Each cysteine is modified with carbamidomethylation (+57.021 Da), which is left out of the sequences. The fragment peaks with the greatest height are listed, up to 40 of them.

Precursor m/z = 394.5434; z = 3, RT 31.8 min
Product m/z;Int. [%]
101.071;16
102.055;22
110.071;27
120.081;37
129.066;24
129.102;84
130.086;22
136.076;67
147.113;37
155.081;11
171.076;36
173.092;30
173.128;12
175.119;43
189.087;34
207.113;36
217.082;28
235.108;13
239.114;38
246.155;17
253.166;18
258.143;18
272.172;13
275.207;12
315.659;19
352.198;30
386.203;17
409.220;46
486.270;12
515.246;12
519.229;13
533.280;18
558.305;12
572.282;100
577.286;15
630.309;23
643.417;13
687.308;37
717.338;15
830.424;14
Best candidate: ITHLSPEEQK
Confidence: fairly high, 90%
PTMs: none | Formula: C51H84N14O18 | Precursor mass error: -0.4 ppm | Bonds covered: 4 of 9 | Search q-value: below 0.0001 | Observed mass: 1180.608 Da | Stretches of unproven order: I1-H3, P6-Q9
Peak annotations: 147.113 = y1+, 630.309 = y5+, 315.659 = y5++, 717.338 = y6+, 830.424 = y7+, 352.198 = b3+, 129.102 = y1-H2O+, 130.086 = y1-NH3+, 258.143 = y2-NH3+, 386.203 = y3-H2O+, 515.246 = y4-H2O+, 101.071 = imm(Q), 102.055 = imm(E), 110.071 = imm(H)

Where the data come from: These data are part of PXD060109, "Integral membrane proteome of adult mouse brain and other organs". The sample is from Mus musculus. Recorded for this sample: genotype: wild type; material: kidney; extract: integral membrane fraction (carbonate-extracted); time: adult. Proteolysis: trypsin.